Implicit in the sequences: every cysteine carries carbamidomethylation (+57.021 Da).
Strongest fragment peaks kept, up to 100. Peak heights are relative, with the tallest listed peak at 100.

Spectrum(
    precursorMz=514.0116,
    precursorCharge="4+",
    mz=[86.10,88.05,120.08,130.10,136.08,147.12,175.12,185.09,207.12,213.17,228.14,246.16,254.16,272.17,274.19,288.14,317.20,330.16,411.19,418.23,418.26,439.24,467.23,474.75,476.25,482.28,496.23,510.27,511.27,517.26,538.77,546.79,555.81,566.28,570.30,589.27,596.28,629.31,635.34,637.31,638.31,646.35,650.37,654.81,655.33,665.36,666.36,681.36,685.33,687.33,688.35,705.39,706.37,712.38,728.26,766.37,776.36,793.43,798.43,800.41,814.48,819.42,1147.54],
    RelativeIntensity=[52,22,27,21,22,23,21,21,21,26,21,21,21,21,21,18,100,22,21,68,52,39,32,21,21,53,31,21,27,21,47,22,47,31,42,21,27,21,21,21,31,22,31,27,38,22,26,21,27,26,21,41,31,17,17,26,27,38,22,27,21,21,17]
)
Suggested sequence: RPGQAPPDQEALQVVYER (near certain)
Error: -10.5 ppm | Intensity explained: 18% | Bond coverage: 10 of 17 | Order not fixed by the main ion series: R1-P2, G3-Q4, P6-D8, Q9-E10, Y16-E17
Assignments: {"a5": 482.28, "b10^2+": 538.77, "b4": 439.24, "y6": 793.43, "y3": 467.23, "y5": 665.36, "b2": 254.16, "y1": 175.12, "b5": 510.27, "b8": 819.42, "b11": 1147.54}

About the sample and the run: Taxon: Homo sapiens. Conditions of this sample: strain: induced pluripotent stem cell line 606A1, passage 46; material: cell lysate. Protein digestion was performed with trypsin. MS/MS acquired on TripleTOF 5600.